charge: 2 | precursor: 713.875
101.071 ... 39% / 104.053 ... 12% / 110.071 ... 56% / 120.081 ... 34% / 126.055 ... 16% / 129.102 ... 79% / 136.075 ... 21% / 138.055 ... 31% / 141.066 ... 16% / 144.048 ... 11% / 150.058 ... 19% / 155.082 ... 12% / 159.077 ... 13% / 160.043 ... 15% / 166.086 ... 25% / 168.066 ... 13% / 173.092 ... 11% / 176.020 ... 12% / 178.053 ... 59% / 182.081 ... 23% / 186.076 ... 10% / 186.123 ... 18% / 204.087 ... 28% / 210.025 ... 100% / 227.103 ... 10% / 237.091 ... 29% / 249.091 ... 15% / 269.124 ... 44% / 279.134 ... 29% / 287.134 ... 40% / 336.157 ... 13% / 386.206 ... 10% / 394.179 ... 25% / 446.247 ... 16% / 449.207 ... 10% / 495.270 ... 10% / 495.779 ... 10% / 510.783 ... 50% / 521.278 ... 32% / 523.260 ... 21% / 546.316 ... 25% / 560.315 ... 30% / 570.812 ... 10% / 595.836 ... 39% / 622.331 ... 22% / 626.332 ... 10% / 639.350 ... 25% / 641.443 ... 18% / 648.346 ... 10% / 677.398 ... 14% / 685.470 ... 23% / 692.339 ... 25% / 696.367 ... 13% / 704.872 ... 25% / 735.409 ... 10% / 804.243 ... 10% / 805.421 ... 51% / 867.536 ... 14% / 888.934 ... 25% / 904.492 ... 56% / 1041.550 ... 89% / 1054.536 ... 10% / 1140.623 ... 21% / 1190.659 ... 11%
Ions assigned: 150.058: y1 +M, 237.091: y2 +S, 692.339: y6, 805.421: y7 +I, 904.492: y8 +V, 1041.550: y9 +H, 521.278: y9 2+, 1140.623: y10 +V, 570.812: y10 2+, 159.077: b2 +GT, 287.134: b3 +Q, 386.206: b4 +V, 523.260: b5 +H, 622.331: b6 +V, 735.409: b7 +I, 510.783: b9 2+ +RE, 560.315: b10 2+ +V, 1190.659: b11 +A, 595.836: b11 2+, 639.350: b12 2+ +S, 626.332: y11-NH3 2+, 141.066: b2-H2O, 269.124: b3-H2O, 495.270: a5, 704.872: precursor-H2O 2+, 101.071: imm(Q), 104.053: imm(M), 110.071: imm(H)
Possible sequences: {"GTQVHVIREVASM": "99%"}
PTMs: none | Chemical formula: C60H103N19O19S | Monoisotopic mass: 1425.7398 Da | Explained intensity: 50% | Bond coverage: 10 of 12 | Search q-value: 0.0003 | From protein: 2-oxoisovalerate dehydrogenase subunit beta, mitochondrial (BCKDHB, P21953) | Taxon: Homo sapiens | Observed mass: 1425.735 Da | Order not shown by the fragments: G1-T2, R8-E9

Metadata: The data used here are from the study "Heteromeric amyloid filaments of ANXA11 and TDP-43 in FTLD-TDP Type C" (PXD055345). Sampled organism(s): Homo sapiens. Sample conditions: material: prefrontal cortex, sarkosyl-insoluble filament extract; clinical group: FTLD-TDP type C; extract: sarkosyl-insoluble, chymotrypsin digest; fraction: 3. Enzyme used for proteolysis: chymotrypsin. Instrument used: Q Exactive Plus. Fragmentation used: HCD.